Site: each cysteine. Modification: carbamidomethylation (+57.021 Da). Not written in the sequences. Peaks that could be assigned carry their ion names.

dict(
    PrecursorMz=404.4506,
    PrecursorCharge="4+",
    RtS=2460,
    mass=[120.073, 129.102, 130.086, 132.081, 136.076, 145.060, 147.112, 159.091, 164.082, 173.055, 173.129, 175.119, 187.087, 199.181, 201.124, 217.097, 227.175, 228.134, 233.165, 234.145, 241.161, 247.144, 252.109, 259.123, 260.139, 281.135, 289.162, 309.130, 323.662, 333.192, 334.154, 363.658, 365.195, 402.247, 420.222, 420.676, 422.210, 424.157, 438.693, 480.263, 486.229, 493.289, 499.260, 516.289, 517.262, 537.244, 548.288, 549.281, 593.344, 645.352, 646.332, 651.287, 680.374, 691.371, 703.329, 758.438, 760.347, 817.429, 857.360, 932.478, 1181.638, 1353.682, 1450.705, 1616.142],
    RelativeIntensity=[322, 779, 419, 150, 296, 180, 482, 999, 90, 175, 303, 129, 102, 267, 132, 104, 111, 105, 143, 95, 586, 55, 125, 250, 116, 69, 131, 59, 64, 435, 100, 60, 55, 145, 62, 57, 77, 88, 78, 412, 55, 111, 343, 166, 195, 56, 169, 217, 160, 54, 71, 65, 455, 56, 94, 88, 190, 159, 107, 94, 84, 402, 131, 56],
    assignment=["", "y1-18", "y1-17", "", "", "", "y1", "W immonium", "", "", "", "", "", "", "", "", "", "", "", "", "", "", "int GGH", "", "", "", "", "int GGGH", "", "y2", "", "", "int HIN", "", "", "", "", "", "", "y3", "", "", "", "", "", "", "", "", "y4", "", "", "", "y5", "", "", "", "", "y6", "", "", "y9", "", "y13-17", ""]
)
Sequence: FN[+0.9840]GGGHINHSLFWK, probability 80%; or FNGGGHIN[+0.9840]HSLFWK, probability 15%
The doubt is over which residue is modified.
Protein's organism: Sordaria macrospora

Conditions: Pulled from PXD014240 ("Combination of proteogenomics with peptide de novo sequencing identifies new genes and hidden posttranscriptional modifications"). Biological source: Sordaria macrospora. The sample: strain: R19027 (wild type); genotype: wild type; genome: PRJNA391581; material: mycelium; time: 7 days; medium: BMM liquid medium; method: trypsin digestion, pH 8. Protease for the digest: trypsin.